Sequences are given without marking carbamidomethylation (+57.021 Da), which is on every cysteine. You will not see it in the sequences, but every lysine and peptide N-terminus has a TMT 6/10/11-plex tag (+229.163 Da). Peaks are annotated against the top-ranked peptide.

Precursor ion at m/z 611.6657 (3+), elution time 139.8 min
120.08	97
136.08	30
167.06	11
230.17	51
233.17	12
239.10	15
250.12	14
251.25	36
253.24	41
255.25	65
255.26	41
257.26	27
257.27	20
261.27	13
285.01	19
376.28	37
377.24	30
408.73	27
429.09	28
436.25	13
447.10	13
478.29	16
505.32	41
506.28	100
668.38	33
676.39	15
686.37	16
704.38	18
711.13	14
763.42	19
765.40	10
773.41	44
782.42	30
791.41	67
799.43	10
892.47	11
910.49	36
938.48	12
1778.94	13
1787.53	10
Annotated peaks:
y1 +K	376.28
y2 +E	505.32
y3 +Y	668.38
y4 +N	782.42
b1 +F	377.24
b2 +E	506.28
b4 +PT	704.38
b5 +S	791.41
b6 +F	938.48
y4-NH3	765.40
b4-H2O	686.37
b5-H2O	773.41
a2	478.29
a4	676.39
a5	763.42
a6	910.49
imm F	120.08
imm Y	136.08
tag ion	230.17
ID: FEPTSFINYEK
Reliability: 99%
Elemental formula: C81[13C]8H131N15[15N]2O24 | Calculated mass: 1831.9762 Da | Error: -0.5 ppm | Cleavages seen: 9 of 10 | From protein: Aconitase 2, mitochondrial (A0A3Q2FJS2) | Location: 30-40 | Precursor neutral mass: 1831.975 Da | Residues the ladder does not order: P3-T4

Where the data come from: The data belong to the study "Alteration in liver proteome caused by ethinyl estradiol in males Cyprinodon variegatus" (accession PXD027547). The analysed material came from Cyprinodon variegatus. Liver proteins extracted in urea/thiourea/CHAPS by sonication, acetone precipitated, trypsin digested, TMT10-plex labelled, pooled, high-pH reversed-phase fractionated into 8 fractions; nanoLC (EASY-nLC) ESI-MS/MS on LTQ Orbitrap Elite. The sample: run type: fraction series; material: liver; sex: male; TMT mix: 5 ethinyl estradiol 100 ng/L pools and 5 solvent control (DMSO) pools; time: 7 days exposure. The digest was prepared with trypsin. Data acquired on LTQ Orbitrap Elite.